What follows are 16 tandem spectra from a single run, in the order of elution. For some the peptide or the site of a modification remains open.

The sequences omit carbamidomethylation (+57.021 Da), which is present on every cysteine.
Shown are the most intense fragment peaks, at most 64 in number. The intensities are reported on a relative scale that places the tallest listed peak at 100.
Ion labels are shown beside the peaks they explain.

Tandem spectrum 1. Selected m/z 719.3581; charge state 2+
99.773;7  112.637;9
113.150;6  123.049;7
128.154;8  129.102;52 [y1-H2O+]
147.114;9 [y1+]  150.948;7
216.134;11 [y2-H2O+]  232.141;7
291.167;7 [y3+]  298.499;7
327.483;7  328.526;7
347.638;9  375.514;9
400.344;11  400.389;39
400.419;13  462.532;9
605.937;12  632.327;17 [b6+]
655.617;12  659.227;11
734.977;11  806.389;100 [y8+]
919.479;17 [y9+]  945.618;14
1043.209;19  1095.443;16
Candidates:
  TSDSKLPTTTDGSK (prob. 90%)
Calculated monoisotopic mass: 1436.6995 Da | Species: Schistosoma mansoni | Precursor neutral mass: 1436.702 Da

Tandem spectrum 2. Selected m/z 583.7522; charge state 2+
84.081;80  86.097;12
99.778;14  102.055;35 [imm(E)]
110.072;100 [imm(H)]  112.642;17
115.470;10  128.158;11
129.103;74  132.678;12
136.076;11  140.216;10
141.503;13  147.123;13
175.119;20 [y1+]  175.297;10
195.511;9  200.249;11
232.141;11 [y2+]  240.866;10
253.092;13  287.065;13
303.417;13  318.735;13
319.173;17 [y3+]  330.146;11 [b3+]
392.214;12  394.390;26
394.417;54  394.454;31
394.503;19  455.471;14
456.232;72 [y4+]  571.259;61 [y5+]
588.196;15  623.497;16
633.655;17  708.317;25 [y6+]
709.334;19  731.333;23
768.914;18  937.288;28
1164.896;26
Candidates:
  [-17.0265]-QFAEHDHSGR (prob. 99%)
Calculated monoisotopic mass: 1165.4901 Da | Precursor neutral mass: 1165.490 Da

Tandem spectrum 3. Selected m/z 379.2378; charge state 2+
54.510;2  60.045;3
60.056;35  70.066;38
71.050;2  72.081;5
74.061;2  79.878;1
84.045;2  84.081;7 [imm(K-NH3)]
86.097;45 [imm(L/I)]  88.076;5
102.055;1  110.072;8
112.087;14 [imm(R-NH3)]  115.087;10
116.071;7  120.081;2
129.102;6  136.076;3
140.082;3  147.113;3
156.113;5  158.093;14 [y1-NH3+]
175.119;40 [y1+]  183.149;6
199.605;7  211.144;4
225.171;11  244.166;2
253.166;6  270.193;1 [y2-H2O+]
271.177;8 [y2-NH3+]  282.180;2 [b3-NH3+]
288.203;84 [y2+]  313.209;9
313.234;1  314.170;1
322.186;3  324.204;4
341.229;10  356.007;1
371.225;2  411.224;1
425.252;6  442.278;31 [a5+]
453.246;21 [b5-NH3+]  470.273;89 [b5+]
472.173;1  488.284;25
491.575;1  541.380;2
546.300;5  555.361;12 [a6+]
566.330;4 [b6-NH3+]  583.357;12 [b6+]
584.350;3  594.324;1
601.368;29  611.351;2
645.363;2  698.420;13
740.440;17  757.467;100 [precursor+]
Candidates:
  KLGGNIR (prob. 40%)
Precursor neutral mass: 756.461 Da

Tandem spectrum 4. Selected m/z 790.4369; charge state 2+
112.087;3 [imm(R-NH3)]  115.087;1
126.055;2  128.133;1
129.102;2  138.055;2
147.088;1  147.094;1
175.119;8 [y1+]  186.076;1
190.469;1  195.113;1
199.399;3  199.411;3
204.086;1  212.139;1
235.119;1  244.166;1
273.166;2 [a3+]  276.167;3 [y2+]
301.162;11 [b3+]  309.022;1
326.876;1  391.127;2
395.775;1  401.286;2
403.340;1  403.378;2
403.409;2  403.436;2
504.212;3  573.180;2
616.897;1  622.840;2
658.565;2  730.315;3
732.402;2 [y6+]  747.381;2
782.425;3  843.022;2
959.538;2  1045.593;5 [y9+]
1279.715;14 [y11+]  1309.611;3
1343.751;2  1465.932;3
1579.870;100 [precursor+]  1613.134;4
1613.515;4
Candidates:
  SGRPHTVLTQINTR (prob. 90%)
Calculated monoisotopic mass: 1578.8590 Da | Species: Schistosoma mansoni | Precursor neutral mass: 1578.859 Da

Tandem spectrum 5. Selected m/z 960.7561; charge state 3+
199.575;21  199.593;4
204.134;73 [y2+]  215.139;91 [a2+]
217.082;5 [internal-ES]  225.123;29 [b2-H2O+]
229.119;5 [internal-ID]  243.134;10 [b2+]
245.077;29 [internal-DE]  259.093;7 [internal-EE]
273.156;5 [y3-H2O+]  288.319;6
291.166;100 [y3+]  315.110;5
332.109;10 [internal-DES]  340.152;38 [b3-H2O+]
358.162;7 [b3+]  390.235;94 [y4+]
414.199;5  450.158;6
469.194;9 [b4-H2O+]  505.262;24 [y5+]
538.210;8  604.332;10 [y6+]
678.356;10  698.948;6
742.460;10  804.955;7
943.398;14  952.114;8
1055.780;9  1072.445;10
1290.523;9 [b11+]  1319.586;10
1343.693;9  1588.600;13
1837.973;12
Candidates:
  EIDESSNKEEEEEEQERGEVDVSGK (prob. 90%)
Calculated monoisotopic mass: 2879.2428 Da | Precursor neutral mass: 2879.246 Da

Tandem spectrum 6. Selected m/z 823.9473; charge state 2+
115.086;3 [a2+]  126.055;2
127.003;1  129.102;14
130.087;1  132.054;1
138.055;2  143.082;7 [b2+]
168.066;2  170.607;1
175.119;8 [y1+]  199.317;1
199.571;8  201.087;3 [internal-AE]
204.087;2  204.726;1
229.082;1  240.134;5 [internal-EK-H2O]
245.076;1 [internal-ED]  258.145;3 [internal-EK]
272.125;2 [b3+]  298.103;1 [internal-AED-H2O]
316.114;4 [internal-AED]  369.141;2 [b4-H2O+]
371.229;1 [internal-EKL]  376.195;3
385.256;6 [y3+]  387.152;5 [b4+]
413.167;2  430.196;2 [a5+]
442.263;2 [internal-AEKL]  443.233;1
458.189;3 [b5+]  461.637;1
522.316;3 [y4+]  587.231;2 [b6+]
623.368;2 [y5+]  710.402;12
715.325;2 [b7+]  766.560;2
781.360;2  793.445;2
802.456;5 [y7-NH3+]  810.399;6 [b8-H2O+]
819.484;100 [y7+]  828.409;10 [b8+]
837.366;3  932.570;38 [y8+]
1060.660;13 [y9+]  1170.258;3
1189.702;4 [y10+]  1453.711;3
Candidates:
  AAEDAEKLPVTHPIR (prob. 99%)
Calculated monoisotopic mass: 1645.8788 Da | Species: Schistosoma mansoni | Precursor neutral mass: 1645.880 Da

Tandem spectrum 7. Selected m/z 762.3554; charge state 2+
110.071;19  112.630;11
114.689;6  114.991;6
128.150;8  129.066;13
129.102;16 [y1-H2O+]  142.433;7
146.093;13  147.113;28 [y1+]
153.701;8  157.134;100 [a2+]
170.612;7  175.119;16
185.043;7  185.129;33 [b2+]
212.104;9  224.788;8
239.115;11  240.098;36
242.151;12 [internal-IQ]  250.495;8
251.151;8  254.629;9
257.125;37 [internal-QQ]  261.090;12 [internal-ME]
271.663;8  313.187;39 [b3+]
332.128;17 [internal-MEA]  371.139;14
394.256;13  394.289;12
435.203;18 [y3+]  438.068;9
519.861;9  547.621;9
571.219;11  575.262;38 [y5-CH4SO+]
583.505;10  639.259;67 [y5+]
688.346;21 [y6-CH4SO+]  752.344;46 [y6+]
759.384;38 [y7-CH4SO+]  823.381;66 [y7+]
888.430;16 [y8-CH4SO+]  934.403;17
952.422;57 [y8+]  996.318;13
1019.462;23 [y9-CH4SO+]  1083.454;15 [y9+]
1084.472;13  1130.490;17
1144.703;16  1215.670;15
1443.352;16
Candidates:
  AIQQMEALGM[+15.9949]CQK (prob. 99%)
Calculated monoisotopic mass: 1522.6942 Da | Precursor neutral mass: 1522.696 Da

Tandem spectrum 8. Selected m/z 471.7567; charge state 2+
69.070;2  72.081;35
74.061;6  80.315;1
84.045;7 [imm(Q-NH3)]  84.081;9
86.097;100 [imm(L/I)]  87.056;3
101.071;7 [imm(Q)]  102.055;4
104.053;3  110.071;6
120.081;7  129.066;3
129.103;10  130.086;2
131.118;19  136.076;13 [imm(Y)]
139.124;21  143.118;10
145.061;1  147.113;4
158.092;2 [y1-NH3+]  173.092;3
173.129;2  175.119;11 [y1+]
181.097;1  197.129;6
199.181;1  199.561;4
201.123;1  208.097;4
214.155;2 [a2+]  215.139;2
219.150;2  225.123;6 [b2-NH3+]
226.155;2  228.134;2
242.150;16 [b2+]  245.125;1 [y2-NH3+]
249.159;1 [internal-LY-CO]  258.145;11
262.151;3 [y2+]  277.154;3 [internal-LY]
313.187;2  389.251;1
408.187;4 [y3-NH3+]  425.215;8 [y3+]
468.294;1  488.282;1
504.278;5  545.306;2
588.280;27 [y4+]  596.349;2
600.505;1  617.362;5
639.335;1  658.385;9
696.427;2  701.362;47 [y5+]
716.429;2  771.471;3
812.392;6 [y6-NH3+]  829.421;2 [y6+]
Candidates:
  LQLYYSR (prob. 99%)
Calculated monoisotopic mass: 941.4971 Da | Species: Schistosoma mansoni | Precursor neutral mass: 941.499 Da

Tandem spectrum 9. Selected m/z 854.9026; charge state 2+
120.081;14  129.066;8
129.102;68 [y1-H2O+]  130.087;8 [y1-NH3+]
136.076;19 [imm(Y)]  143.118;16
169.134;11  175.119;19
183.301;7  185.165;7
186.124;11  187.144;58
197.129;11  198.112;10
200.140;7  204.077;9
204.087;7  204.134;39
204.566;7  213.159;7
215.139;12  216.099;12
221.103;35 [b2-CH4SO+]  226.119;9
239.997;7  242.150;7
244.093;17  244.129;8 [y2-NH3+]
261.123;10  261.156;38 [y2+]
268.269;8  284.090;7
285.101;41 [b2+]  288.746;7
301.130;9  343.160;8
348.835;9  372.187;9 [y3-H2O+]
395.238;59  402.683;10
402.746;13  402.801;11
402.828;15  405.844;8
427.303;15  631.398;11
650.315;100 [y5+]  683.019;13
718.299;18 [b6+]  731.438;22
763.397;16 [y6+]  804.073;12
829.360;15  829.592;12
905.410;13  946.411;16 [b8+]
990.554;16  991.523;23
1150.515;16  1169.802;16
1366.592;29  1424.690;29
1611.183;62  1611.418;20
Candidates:
  M[+15.9949]HYNGVLDLPYENK (prob. 90%)
Calculated monoisotopic mass: 1707.7927 Da | Species: Schistosoma mansoni | Precursor neutral mass: 1707.791 Da

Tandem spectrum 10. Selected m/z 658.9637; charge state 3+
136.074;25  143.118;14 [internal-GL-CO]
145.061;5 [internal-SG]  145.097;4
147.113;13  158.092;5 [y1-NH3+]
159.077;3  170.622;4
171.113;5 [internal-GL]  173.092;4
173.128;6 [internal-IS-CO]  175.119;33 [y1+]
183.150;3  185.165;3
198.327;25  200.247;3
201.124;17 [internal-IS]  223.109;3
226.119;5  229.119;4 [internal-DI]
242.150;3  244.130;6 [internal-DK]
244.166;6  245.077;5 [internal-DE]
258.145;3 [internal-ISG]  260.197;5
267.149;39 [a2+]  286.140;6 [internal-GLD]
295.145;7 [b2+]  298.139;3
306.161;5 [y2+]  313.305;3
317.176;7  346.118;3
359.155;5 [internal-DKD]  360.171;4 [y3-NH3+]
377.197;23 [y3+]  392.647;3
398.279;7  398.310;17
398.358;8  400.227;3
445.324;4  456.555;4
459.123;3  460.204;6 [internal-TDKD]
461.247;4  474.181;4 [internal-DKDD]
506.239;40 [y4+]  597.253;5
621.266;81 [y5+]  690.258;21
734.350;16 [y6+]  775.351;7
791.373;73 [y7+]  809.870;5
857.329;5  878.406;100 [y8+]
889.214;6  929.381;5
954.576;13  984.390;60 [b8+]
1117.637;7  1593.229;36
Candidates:
  FFTDKDDDISGLDEAMR (prob. 99%)
Calculated monoisotopic mass: 1973.8677 Da | Precursor neutral mass: 1973.869 Da

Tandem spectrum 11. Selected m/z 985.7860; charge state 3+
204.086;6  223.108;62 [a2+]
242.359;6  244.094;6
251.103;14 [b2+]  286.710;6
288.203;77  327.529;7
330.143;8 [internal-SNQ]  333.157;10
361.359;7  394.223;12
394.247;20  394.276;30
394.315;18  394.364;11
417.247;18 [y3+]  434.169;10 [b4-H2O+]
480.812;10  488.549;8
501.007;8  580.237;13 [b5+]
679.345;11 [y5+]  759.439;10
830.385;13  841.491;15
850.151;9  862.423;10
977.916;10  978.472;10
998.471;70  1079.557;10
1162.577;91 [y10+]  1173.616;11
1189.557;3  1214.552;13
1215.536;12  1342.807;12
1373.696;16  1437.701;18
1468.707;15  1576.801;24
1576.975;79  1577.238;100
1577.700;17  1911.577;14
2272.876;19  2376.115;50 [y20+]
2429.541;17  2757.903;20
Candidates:
  SYSNQPTNEEWSVRDPSAVEFDLER (prob. 90%)
Calculated monoisotopic mass: 2954.3319 Da | Species: Schistosoma mansoni | Precursor neutral mass: 2954.336 Da

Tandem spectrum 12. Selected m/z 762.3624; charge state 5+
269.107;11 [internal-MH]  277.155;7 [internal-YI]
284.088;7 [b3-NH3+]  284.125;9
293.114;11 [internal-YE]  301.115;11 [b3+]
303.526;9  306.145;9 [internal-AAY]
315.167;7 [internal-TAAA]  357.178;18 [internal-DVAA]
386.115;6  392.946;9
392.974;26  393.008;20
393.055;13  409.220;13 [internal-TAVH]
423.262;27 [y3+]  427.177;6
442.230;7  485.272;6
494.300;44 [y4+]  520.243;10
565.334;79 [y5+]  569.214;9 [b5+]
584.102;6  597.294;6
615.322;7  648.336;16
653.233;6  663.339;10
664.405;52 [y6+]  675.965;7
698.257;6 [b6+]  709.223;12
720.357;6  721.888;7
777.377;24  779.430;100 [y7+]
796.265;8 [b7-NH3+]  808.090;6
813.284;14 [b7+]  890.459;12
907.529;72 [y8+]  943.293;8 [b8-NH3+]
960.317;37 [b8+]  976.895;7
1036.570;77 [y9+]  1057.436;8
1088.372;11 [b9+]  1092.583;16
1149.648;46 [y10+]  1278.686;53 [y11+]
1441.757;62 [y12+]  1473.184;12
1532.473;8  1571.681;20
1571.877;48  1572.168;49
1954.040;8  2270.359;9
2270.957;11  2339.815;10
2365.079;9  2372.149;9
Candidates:
  NADMHEDM[+15.9949]QETAVHTAAAALDKYEIEKDVAAYIK (prob. 90%)
Calculated monoisotopic mass: 3806.7768 Da | Species: Schistosoma mansoni | Precursor neutral mass: 3806.776 Da

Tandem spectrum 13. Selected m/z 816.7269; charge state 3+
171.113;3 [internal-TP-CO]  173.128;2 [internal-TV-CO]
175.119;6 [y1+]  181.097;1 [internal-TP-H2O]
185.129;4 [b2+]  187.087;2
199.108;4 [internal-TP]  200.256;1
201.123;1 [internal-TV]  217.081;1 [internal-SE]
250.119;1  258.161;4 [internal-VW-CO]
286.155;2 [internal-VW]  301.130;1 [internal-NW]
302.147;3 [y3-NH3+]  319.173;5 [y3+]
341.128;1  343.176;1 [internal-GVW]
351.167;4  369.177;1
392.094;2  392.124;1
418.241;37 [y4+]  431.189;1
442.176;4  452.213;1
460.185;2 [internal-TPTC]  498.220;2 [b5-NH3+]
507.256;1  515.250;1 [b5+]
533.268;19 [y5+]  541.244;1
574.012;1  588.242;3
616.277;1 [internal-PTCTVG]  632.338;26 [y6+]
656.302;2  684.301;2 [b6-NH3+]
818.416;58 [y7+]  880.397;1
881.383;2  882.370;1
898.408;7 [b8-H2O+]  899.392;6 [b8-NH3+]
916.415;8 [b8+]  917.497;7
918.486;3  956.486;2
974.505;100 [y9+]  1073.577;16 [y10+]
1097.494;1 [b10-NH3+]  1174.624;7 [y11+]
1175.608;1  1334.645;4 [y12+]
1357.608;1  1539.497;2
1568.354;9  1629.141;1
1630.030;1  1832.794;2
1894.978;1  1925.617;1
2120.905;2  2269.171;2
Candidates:
  IASENWNTPTCTVGVWVDVGSR (prob. 99%)
Calculated monoisotopic mass: 2447.1540 Da | Species: Schistosoma mansoni | Precursor neutral mass: 2447.159 Da

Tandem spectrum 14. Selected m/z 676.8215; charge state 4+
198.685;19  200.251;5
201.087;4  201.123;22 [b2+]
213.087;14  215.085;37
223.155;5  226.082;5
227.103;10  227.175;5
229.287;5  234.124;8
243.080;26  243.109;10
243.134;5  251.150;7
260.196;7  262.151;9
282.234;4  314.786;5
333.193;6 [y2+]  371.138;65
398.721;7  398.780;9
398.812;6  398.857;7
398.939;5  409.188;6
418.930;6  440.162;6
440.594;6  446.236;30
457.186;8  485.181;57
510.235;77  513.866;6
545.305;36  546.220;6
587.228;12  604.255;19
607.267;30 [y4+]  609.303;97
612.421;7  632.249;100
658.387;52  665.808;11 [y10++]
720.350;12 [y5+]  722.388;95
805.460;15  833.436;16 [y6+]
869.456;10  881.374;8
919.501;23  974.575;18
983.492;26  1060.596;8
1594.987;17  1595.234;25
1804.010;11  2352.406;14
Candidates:
  TVQAEGDHFLYLAECHLINCWK (prob. 90%)
Calculated monoisotopic mass: 2703.2574 Da | Precursor neutral mass: 2703.257 Da

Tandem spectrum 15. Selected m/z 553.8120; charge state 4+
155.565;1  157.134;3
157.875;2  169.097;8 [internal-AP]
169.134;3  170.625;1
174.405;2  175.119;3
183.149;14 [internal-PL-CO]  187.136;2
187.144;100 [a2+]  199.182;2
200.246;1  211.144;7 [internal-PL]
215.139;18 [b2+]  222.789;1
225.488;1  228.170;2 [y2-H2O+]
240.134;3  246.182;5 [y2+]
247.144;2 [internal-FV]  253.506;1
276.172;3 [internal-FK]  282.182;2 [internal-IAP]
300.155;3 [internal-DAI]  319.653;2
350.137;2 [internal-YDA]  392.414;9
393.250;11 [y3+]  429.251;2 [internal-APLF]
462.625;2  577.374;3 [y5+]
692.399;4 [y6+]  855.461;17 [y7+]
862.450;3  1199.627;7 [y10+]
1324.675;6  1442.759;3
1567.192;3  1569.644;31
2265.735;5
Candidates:
  TIAPLFKELSEKYDAIFVK (prob. 90%)
Calculated monoisotopic mass: 2211.2191 Da | Species: Schistosoma mansoni | Precursor neutral mass: 2211.219 Da

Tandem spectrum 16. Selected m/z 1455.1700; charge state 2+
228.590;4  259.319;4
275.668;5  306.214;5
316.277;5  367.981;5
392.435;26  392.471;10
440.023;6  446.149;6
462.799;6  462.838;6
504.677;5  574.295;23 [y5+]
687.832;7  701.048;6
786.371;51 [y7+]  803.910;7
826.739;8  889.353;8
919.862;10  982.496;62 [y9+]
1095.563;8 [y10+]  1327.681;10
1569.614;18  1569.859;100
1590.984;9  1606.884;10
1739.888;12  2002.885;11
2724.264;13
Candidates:
  DGFLSLMGEDLNMFEDIPVPDNEVGR (prob. 60%)
Precursor neutral mass: 2908.325 Da

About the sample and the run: The material is from Schistosoma mansoni. Sample conditions: material: esophageal fragment; time: adult, 45 days after mouse infection. Protease used: trypsin.